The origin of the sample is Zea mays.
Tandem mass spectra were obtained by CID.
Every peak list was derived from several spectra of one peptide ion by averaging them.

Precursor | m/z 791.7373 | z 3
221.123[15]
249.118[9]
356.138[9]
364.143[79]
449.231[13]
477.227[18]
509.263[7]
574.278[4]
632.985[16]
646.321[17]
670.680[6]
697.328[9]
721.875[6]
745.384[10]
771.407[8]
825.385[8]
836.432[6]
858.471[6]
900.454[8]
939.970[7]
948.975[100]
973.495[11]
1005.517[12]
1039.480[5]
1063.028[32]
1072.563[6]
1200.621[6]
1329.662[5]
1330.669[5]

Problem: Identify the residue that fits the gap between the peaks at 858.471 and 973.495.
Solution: The gap equals 115.024 and corresponds to aspartate (D), which has a residue mass of 115.027.

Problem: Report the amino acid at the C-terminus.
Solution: It is lysine (K).

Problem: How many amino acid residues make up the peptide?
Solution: 20 residues in total.

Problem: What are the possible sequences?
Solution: TFDLPEEVLEQVDLVHSQFK
Conf.: high, 99%

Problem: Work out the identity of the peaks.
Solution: y4 509.263; y5 646.321; y6 745.384; y7 858.471; y8 973.495; y9 1072.563; y10 1200.621; y11 1329.662; y12(2+) 721.875; y13(2+) 771.407; y15(2+) 900.454; y16(2+) 948.975; y17(2+) 1005.517; y17(3+) 670.680; y18(2+) 1063.028; b2 249.118; b3 364.143; b4 477.227; b5 574.278; y16-18(2+) 939.970; a2 221.123; a4 449.231; internal-PEE 356.138; internal-PEEVLE 697.328; y11 13C 1330.669